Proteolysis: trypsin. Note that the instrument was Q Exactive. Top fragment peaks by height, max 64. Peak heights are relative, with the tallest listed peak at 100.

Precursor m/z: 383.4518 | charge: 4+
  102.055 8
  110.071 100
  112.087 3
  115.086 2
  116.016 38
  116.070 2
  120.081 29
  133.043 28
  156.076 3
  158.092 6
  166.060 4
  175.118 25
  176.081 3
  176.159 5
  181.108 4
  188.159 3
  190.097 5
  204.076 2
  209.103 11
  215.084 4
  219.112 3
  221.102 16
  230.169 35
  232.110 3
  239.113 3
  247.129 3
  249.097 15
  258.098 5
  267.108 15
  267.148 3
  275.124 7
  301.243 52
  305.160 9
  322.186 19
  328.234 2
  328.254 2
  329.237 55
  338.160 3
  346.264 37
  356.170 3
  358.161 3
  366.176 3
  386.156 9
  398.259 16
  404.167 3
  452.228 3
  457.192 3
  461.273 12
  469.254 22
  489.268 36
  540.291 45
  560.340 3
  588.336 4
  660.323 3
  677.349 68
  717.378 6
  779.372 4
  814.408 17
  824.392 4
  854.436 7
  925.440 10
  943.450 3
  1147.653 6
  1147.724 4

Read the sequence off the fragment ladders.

Precursor: m/z 383.4518; charge: 4+; neutral mass: 1529.778 Da.

y series from the C-terminal end, starting value H2O + H+ (19.018):
y1 175.118: +156.100 = R
y2 322.186: +147.068 = F
y3 469.254: +147.068 = F
y4 540.291: +71.037 = A
y5 677.349: +137.058 = H
y6 814.408: +137.059 = H
y7 943.450: +129.042 = E
Mass difference, last y ion to MH+: 587.34 = an unassigned stretch

The b ions, taken from the N-terminus, build up from a proton (1.007):
b1 329.237: +328.230 = V with the terminal +229.16
b2 489.268: +160.031 = C(+57.02)
b3 588.336: +99.068 = V
b4 717.378: +129.042 = E
b5 854.436: +137.058 = H

The peptide in the match is (tmt)-VC(cam)VEHHAFFR, at 1529.776 Da by calculation.

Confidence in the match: near certain
Fragment ions:
- 110.071: imm. H
- 677.349: y(5)
- 329.237: b(1)
- 301.243: a(1)
- 540.291: y(4)
- 489.268: b(2)
- 230.169: intact tag
- 120.081: imm. F
- 133.043: imm. C(cam)
- 175.118: y(1)
- 469.254: y(3)
- 322.186: y(2)
- 814.408: y(6)
- 249.097: internal EH-H2O
- 267.108: internal EH
- 461.273: a(2)
- 209.103: internal HA
- 925.440: y(7)-H2O
- 386.156: internal EHH-H2O
- 305.160: y(2)-NH3
- 102.055: imm. E
- 854.436: b(5)
- 275.124: internal HH
- 717.378: b(4)
- 158.092: y(1)-NH3
- 588.336: b(3)
- 181.108: internal HA-CO
- 943.450: y(7)
- 366.176: internal VEH
- 560.340: a(3)
- 112.087: imm. R-NH3
- 247.129: internal HH-CO
- 356.170: internal HAF
- 660.323: y(5)-NH3
- 239.113: internal EH-CO
- 219.112: internal AF
- 452.228: y(3)-NH3
- 404.167: internal EHH